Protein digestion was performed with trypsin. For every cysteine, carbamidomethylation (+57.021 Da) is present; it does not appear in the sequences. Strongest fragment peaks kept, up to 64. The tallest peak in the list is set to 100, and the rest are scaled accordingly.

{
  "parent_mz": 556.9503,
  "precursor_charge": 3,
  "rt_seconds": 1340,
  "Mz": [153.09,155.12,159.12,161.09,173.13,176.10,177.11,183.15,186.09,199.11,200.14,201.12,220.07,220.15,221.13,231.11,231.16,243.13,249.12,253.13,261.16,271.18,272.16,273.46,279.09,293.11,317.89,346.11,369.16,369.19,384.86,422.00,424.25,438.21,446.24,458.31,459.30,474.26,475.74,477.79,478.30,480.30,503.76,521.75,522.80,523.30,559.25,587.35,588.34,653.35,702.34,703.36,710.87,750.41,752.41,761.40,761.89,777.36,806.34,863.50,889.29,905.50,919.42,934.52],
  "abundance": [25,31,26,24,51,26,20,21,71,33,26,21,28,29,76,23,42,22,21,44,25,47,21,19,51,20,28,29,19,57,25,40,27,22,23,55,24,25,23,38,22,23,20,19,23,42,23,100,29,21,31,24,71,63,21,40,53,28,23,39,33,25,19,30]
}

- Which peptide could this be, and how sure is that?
  FTDDQKAIYEAVLR (secure)

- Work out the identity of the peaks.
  [(458.31, "y4"), (587.35, "y5"), (750.41, "y6"), (863.50, "y7"), (934.52, "y8"), (653.35, "y11^2"), (710.87, "y12^2"), (761.40, "y13^2"), (249.12, "b2"), (806.34, "b7"), (919.42, "b8"), (271.18, "y2-NH3"), (522.80, "y9-H2O^2"), (523.30, "y9-NH3^2"), (702.34, "y12-NH3^2"), (752.41, "y13-H2O^2"), (231.11, "b2-H2O"), (221.13, "a2"), (588.34, "y5 M+1"), (761.89, "y13^2 M+1")]

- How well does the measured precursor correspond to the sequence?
  The deviation from the calculated m/z of 556.9579 is -13.7 ppm.

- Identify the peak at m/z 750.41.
  Peak at m/z 750.41, assigned y6: the last 6 residues (YEAVLR), charge 1+.

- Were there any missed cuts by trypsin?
  Missed after K6; count 1.